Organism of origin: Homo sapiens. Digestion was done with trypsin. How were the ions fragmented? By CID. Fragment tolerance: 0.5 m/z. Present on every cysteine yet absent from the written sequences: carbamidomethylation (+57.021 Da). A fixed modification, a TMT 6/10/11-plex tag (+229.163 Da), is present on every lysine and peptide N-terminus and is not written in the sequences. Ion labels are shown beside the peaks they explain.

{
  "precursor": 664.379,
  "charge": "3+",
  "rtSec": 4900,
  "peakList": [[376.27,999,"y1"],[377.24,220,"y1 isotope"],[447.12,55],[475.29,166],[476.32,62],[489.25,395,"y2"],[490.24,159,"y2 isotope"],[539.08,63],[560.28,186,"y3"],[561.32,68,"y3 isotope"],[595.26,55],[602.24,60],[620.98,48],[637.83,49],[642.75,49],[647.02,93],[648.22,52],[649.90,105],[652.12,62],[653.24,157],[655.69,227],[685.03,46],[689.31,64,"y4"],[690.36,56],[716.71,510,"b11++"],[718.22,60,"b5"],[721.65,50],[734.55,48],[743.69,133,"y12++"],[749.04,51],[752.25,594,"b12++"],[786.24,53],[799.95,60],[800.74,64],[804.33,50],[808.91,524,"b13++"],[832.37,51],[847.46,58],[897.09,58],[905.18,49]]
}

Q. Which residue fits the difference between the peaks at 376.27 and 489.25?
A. The gap comes to 112.98. The residue that fits is leucine or isoleucine (L/I), residue mass 113.08.

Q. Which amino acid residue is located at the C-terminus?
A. Residue: lysine (K).

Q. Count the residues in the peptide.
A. 14 amino acid residues.

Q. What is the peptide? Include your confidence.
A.
- QFAAALEDLNEAIK [confident]